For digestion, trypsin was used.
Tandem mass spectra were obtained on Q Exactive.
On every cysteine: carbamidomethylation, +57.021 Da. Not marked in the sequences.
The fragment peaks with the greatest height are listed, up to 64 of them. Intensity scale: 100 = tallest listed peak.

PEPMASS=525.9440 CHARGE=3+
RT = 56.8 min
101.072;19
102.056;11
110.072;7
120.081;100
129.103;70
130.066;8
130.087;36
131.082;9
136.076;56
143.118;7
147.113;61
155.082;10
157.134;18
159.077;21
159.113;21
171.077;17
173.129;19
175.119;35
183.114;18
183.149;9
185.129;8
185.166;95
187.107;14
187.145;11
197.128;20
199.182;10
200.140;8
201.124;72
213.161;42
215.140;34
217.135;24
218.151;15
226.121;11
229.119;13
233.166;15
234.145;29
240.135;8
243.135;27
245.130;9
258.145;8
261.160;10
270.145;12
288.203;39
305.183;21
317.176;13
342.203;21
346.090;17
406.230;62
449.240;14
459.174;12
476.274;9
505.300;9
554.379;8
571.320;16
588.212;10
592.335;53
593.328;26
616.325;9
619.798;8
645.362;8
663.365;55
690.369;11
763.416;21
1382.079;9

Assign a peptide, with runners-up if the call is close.
VIELDDDLASVTSAK [confident]

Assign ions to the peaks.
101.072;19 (?)
102.056;11 (immonium E)
110.072;7 (?)
120.081;100 (?)
129.103;70 (y1-18)
130.066;8 (?)
130.087;36 (y1-17)
131.082;9 (?)
136.076;56 (?)
143.118;7 (?)
147.113;61 (y1)
155.082;10 (?)
157.134;18 (?)
159.077;21 (?)
159.113;21 (?)
171.077;17 (?)
173.129;19 (?)
175.119;35 (?)
183.114;18 (?)
183.149;9 (?)
185.129;8 (?)
185.166;95 (a2)
187.107;14 (?)
187.145;11 (?)
197.128;20 (?)
199.182;10 (?)
200.140;8 (y2-18)
201.124;72 (y2-17)
213.161;42 (b2)
215.140;34 (?)
217.135;24 (?)
218.151;15 (y2)
226.121;11 (?)
229.119;13 (?)
233.166;15 (?)
234.145;29 (?)
240.135;8 (int ASV-18)
243.135;27 (?)
245.130;9 (?)
258.145;8 (int ASV)
261.160;10 (?)
270.145;12 (?)
288.203;39 (?)
305.183;21 (y3)
317.176;13 (?)
342.203;21 (b3)
346.090;17 (int DDD)
406.230;62 (y4)
449.240;14 (?)
459.174;12 (int LDDD)
476.274;9 (?)
505.300;9 (y5)
554.379;8 (?)
571.320;16 (?)
588.212;10 (?)
592.335;53 (y6)
593.328;26 (?)
616.325;9 (?)
619.798;8 (?)
645.362;8 (y7-18)
663.365;55 (y7)
690.369;11 (?)
763.416;21 (?)
1382.079;9 (?)